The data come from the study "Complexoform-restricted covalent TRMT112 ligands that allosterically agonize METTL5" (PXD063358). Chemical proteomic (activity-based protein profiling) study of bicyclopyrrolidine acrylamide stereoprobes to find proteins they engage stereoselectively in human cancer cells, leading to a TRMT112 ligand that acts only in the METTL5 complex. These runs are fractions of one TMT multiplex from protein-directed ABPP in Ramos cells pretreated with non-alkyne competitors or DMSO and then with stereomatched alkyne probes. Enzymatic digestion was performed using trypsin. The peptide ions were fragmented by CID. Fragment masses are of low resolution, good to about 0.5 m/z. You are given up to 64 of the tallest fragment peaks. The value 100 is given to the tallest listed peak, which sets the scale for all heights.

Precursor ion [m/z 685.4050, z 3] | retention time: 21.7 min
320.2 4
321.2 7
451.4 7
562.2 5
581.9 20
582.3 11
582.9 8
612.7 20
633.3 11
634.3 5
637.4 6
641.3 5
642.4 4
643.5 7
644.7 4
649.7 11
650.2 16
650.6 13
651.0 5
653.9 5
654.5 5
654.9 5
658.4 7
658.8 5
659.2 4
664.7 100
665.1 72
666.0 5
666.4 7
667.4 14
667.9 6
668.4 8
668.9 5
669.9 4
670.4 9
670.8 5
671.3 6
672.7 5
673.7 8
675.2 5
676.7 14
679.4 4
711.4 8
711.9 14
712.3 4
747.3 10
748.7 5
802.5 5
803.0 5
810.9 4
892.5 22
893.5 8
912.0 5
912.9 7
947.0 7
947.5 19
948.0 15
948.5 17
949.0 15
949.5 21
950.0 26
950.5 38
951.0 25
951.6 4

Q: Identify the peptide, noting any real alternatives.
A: [+304.2071]-EQAPK[+304.2071]PSEQK[+304.2071] - 0.95

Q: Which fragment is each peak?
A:
451.4	y1
892.5	y5
711.9	y7 2+
747.3	y8 2+
810.9	y9 2+
562.2	b2
633.3	b3
581.9	b5 2+
673.7	b7 2+
665.1	b7-H2O 2+
634.3	b3 M+1
893.5	y5 M+1

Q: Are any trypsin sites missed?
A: None present.

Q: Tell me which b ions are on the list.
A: b2, b3, b5 and b7.

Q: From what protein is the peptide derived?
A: Protein PRRC2B (PRRC2B, Q5JSZ5), residues 1716 to 1725.